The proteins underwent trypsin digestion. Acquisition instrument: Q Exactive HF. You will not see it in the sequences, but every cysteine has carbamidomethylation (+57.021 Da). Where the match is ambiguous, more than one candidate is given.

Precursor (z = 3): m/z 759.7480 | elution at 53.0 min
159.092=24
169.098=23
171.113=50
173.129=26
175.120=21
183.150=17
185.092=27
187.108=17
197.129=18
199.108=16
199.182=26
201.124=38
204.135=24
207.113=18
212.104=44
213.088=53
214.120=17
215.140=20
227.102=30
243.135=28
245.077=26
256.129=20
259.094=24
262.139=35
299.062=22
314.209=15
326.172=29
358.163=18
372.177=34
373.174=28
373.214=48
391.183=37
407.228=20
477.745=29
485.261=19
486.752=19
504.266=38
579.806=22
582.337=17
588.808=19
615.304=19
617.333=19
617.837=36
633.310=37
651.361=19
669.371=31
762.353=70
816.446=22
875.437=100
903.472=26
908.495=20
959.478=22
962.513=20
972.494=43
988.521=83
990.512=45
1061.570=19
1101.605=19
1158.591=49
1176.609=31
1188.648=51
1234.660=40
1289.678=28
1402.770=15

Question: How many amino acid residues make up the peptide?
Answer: Peptide length = 20 residues.

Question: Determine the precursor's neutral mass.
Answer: 2276.222 Da, where the mass equals 3 times (m/z − 1.00728).

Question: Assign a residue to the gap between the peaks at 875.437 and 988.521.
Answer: Gap: 113.084 | Match: leucine or isoleucine (L/I) | Residue mass: 113.084

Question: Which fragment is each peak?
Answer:
262.14: y2 +DK
391.18: y3 +E
504.27: y4 +I
633.31: y5 +E
762.35: y6 +E
875.44: y7 +L
988.52: y8 +L
1101.61: y9 +I
1188.65: y10 +S
582.34: b5
669.37: b6 +S
816.45: b7 +F
903.47: b8 +S
990.51: b9 +S
1176.61: b11 +VS
588.81: b11^2
1289.68: b12 +I
1402.77: b13 +L
373.17: y3-H2O
615.30: y5-H2O
651.36: b6-H2O
972.49: b9-H2O
486.75: b9-H2O^2
1158.59: b11-H2O
579.81: b11-H2O^2
962.51: a9
169.10: internal SV-H2O
173.13: internal SI-CO
187.11: internal SV
201.12: internal SI
212.10: internal PN
215.14: internal LE-CO
243.14: internal LE
245.08: internal ED
259.09: internal EE
314.21: internal SIL
358.16: internal IED
372.18: internal LEE
485.26: internal LLEE

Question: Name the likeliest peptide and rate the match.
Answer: TRLPNSFSSVSILLEEIEDK
Confidence: almost certain, 99%

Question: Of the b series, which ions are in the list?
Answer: b5, b6, b7, b8, b9, b11, b12 and b13.

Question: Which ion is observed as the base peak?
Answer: The signal at m/z 875.437 is annotated y7: the last 7 residues (LEEIEDK), charge 1+.

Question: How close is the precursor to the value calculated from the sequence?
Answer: Compared with the calculated m/z (759.7373), the error amounts to +14.1 ppm.